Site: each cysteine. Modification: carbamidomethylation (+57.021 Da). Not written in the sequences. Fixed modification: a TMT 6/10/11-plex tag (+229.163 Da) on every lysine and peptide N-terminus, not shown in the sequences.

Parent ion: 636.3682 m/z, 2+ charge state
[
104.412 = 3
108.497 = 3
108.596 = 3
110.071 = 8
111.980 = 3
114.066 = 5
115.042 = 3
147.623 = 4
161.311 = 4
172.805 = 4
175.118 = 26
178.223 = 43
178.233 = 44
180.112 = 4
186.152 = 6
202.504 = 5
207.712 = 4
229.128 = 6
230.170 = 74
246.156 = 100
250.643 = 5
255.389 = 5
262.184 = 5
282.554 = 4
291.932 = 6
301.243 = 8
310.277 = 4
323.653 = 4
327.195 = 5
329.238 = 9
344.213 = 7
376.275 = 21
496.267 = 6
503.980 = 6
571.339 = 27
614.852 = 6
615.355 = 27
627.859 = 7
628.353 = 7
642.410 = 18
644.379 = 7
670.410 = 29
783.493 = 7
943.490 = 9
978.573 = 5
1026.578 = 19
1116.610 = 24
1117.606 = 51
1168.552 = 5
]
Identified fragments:
ion	m/z
y1	175.118
y2-NH3	229.128
cleaved tag	230.170
y2	246.156
a1	301.243
b1	329.238
b3	571.339
precursor-NH3 2+	627.859
a4	642.410
b4	670.410
b5	783.493
y8	943.490
b7	1026.578
Proposed peptides:
  VQNVLQDAR	confident
Share of listed intensity explained: 49% | Species: Rattus norvegicus | Neutral mass: 1270.722 Da

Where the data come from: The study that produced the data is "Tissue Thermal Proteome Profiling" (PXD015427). The biological material was derived from Rattus norvegicus. Thermal proteome profiling is applied to tissues from animals dosed with the histone deacetylase inhibitor panobinostat, and to whole blood, to map proteome-wide thermal stability and organ-specific target and off-target engagement. Samples heated across a temperature range are multiplexed with TMT10 labels, so each run holds several temperature points. The digesting enzyme was trypsin. Acquisition details: instrument Q Exactive, fragmentation HCD.